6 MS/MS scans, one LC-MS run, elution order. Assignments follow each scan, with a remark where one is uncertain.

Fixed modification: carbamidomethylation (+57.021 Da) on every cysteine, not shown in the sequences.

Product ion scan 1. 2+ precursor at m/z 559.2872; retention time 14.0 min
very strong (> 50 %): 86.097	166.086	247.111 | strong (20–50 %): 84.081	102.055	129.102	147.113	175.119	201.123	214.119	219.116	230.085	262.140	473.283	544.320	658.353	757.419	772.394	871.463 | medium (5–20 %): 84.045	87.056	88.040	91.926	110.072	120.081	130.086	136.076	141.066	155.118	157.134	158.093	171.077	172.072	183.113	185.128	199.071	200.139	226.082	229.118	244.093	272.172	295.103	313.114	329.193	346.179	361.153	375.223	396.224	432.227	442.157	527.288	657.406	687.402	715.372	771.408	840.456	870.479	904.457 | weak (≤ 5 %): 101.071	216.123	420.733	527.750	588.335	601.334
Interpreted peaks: 175.12 = y1, 272.17 = y2, 329.19 = y3, 658.35 = y6, 757.42 = y7, 904.46 = y8, 214.12 = b3, 361.15 = b4, 158.09 = y1-NH3, 840.46 = y8-CH4SO, 396.22 = b5-CH4SO, 87.06 = a2, 527.29 = parent-CH4SO++, 84.05 = immonium E-H2O, 102.06 = immonium E
Proposed sequence: GGVM[Oxidation]VVTEGPR 90%
PTMs: oxidation on M4
Mass error: +0.1 ppm
Species: Coprothermobacter proteolyticus

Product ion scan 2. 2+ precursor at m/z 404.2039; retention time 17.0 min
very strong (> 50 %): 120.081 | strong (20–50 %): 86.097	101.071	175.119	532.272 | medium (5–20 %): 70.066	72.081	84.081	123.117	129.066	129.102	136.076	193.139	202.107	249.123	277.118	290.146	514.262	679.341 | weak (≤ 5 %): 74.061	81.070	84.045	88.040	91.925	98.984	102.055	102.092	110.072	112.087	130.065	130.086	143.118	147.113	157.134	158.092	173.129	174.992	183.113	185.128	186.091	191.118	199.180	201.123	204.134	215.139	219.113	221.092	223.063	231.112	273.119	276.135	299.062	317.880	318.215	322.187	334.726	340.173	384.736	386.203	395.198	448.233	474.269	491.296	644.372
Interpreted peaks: -
Proposed sequence: none found

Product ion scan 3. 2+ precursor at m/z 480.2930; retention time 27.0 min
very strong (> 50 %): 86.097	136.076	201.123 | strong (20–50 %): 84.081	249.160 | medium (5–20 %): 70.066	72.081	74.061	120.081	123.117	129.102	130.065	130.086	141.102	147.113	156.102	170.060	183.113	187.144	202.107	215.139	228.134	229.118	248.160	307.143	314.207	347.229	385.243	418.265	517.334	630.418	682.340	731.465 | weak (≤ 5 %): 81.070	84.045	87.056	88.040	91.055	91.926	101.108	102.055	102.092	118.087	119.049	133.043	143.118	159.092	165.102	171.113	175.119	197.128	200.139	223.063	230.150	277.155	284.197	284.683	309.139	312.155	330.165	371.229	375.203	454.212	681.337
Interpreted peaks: 147.11 = y1, 248.16 = y2, 347.23 = y3, 418.27 = y4, 517.33 = y5, 630.42 = y6, 731.47 = y7, 229.12 = b2, 330.17 = b3, 129.10 = y1-H2O, 130.09 = y1-NH3, 230.15 = y2-H2O, 312.16 = b3-H2O, 88.04 = a1, 201.12 = a2, 143.12 = internal VA-CO, 171.11 = internal VA, 187.14 = internal IT-CO, 197.13 = internal IT-H2O, 215.14 = internal IT, 284.20 = internal LVA, 314.21 = internal TLV, 371.23 = internal VAVT, 385.24 = internal TLVA, 72.08 = immonium V, 74.06 = immonium T, 84.08 = immonium K-NH3, 86.10 = immonium L/I, 101.11 = immonium K
Proposed sequence: DITLVAVTK 99%
PTMs: none
Mass error: +1.6 ppm
Species: Acetivibrio thermocellus

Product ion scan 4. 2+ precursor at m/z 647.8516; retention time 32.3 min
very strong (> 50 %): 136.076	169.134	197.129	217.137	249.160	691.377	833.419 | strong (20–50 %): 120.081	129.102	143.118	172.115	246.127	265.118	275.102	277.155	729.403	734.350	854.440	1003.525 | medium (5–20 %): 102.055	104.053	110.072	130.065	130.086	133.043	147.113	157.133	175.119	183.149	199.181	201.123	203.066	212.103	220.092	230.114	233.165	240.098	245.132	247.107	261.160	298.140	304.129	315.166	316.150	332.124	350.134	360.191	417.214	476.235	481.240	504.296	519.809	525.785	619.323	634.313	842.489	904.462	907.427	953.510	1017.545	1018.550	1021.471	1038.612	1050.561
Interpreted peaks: 147.11 = y1, 481.24 = y4, 691.38 = y6, 854.44 = y7, 953.51 = y8, 1050.56 = y9, 525.79 = y9++, 245.13 = b2, 129.10 = y1-H2O, 130.09 = y1-NH3, 217.14 = a2, 360.19 = internal PVY, 104.05 = immonium M, 136.08 = immonium Y
Proposed sequence: MIPVYPLGNYK 90%
PTMs: none
Mass error: +7.3 ppm
Species: Acetivibrio thermocellus

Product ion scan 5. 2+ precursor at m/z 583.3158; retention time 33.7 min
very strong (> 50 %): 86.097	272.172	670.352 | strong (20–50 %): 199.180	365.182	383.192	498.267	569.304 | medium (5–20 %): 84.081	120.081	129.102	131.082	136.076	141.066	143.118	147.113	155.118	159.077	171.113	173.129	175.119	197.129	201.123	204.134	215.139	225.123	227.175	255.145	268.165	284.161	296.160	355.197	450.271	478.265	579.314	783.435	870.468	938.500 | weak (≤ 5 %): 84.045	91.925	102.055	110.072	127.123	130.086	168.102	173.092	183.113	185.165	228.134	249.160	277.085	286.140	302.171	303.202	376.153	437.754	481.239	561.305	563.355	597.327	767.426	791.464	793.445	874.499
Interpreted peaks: -
Proposed sequence: unidentified

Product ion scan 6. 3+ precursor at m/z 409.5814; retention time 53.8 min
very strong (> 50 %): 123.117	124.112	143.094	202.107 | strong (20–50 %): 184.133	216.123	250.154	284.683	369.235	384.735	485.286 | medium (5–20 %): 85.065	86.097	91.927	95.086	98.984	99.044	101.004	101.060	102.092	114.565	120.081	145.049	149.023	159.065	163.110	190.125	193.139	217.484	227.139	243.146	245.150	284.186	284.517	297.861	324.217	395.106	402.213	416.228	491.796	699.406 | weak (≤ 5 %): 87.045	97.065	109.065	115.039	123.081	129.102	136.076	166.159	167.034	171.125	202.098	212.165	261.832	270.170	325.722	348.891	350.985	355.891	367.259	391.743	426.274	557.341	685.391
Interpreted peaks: -
Proposed sequence: no confident match

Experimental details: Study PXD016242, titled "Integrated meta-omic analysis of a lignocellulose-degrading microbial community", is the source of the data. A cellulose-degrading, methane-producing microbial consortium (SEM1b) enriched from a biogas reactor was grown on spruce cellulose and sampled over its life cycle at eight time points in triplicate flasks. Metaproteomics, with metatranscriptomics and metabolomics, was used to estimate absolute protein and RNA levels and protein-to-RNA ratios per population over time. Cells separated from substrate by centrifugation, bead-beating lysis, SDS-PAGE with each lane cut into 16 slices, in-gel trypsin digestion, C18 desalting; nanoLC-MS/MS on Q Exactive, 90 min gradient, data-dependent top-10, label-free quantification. Sample details: organism: SEM1b microbial consortium (Ruminiclostridium thermocellum, Coprothermobacter proteolyticus, Methanothermobacter thermautotrophicus and others); material: cells from culture; medium: spruce cellulose medium; time: 13 h. Protein cleavage by trypsin. The mass spectrometer used was Q Exactive, with HCD as the fragmentation method.